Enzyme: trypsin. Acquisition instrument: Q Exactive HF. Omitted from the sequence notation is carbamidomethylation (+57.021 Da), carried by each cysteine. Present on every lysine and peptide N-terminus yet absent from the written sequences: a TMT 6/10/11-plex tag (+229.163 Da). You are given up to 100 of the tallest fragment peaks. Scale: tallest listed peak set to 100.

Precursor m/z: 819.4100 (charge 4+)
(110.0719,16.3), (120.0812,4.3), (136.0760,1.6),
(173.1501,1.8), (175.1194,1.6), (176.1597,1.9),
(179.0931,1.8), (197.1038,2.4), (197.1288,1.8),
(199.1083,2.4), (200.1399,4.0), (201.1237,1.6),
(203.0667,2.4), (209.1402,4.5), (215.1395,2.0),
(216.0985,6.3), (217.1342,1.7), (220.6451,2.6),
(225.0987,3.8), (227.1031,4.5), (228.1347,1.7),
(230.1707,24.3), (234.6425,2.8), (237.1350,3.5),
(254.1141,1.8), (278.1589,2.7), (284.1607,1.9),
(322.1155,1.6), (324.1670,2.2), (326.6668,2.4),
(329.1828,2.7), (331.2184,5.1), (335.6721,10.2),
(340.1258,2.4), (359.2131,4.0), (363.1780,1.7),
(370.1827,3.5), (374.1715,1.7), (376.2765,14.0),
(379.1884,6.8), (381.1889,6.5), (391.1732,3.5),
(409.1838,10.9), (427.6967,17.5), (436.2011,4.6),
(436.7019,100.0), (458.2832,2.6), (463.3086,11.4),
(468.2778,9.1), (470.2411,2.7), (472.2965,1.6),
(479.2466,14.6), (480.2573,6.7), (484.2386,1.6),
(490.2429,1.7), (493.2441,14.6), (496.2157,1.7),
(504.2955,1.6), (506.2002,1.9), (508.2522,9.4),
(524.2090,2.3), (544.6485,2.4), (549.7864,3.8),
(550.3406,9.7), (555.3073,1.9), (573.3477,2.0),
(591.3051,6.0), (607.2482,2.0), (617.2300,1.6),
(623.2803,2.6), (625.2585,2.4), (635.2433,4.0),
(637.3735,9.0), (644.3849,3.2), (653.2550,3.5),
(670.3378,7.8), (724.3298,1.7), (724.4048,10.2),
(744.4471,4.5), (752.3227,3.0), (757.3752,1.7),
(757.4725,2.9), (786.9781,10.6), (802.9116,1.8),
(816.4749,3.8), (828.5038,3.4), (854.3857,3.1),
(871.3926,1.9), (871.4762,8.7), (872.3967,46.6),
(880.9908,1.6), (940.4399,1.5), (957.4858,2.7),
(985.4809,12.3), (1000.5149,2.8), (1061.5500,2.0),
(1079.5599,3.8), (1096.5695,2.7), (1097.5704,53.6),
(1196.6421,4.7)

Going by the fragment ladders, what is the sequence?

The precursor m/z of 819.4100 at charge 4+ translates to a neutral mass of 3273.611 Da.

The y series is read from the C-terminus and starts from water plus a proton (19.018):
y1 376.2765: +357.2587 = K(+229.16)
y2 463.3086: +87.0321 = S
y3 550.3406: +87.0320 = S
y4 637.3735: +87.0329 = S
y5 724.4048: +87.0313 = S
y6 871.4762: +147.0714 = F
y7 1000.5149: +129.0387 = E
y8 1097.5704: +97.0555 = P
y9 1196.6421: +99.0717 = V
Difference between MH+ and the last y ion: 2077.98 = residues not identified by this step

With a proton (1.007) as the starting point, the b ladder from the N-terminus reads:
b1 331.2184: +330.2111 = T with the terminal +229.16
b2 468.2778: +137.0594 = H
b3 555.3073: +87.0295 = S
b4 670.3378: +115.0305 = D
b5 757.3752: +87.0374 = S
b6 872.3967: +115.0215 = D
b7 985.4809: +113.0842 = L/I

Across the two ladders, b 985.4809 to the complement of y 1196.6421: 1093.50 = residues not identified by this step

So far the sequence reads THSDSDL[1093.50 Da]VPEFSSSSK, with masses in place of the unread parts. L stands for leucine or isoleucine, which have the same mass.

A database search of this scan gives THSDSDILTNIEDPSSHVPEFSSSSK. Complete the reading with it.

1093.50 Da is LTNIEDPSSH, whose residues add up to 1093.504.
The peptide's calculated mass is 3273.604 Da.

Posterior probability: 99%
Assigned peaks: 110.0719 imm. H, 120.0812 imm. F, 197.1038 internal HS-CO, 197.1288 internal VP, 199.1083 internal PE-CO, 200.1399 internal NI-CO, 203.0667 internal SD, 209.1402 internal HV-CO, 215.1395 internal LT, 216.0985 internal TN, 225.0987 internal HS, 227.1031 internal PE, 228.1347 internal NI, 230.1707 cleaved tag, 234.6425 b2(2+), 237.1350 internal HV, 278.1589 b3(2+), 322.1155 internal HSD-H2O, 324.1670 internal SHV, 326.6668 b4-H2O(2+), 329.1828 internal LTN, 331.2184 b1, 335.6721 b4(2+), 340.1258 internal HSD, 370.1827 b5-H2O(2+), 374.1715 internal PEF, 376.2765 y1, 379.1884 b5(2+), 409.1838 internal PSSH, 427.6967 b6-H2O(2+), 436.7019 b6(2+), 463.3086 y2, 468.2778 b2, 484.2386 b7-H2O(2+), 493.2441 b7(2+), 508.2522 internal PSSHV, 549.7864 b8(2+), 550.3406 y3, 555.3073 b3, 591.3051 b9-H2O(2+), 637.3735 y4, 670.3378 b4, 724.4048 y5, 757.3752 b5, 802.9116 y13(2+), 854.3857 b6-H2O, 871.4762 y6, 872.3967 b6, 957.4858 a7, 985.4809 b7, 1000.5149 y7, 1079.5599 y8-H2O, 1097.5704 y8, 1196.6421 y9
Probably co-isolated: EITALAPSTM[Oxidation]K (2+, m/z 818.47): 472.2965 b2, 573.3477 b3, 644.3849 b4, 757.4725 b5, 828.5038 b6